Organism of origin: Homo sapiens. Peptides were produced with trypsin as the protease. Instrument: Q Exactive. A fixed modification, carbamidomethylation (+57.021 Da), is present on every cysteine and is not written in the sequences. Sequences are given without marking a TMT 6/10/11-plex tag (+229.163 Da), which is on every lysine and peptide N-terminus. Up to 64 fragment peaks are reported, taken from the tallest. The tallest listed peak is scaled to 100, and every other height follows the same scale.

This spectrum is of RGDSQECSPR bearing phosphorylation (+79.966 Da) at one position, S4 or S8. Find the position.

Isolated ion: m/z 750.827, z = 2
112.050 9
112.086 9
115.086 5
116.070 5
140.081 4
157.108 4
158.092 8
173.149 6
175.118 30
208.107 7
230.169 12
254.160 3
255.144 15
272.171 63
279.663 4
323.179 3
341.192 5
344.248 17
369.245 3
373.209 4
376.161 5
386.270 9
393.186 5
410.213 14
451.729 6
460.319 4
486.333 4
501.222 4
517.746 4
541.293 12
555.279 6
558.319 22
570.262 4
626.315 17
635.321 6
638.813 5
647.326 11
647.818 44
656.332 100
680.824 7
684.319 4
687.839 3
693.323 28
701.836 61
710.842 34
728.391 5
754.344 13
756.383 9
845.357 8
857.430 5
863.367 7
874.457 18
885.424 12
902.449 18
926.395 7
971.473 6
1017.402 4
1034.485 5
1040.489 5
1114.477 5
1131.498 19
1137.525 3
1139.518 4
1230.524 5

The modification is located at S8, i.e. RGDSQECS[Phospho]PR. b6^2 at 451.729 and b6 at 902.449 can be explained by S8 but not by S4.

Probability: 99%
Peaks accounted for: 112.086 imm R-NH3, 157.108 y1-H2O, 158.092 y1-NH3, 175.118 y1, 230.169 cleaved tag, 254.160 y2-H2O, 255.144 y2-NH3, 272.171 y2, 341.192 y3-H3PO4, 386.270 b1, 451.729 b6^2, 501.222 y4-H3PO4, 541.293 b3-NH3, 558.319 b3, 701.836 precursor-H3PO4^2, 756.383 b5-NH3, 845.357 y7-H3PO4, 874.457 a6, 885.424 b6-NH3, 902.449 b6, 1017.402 y9-H3PO4, 1131.498 b8-H3PO4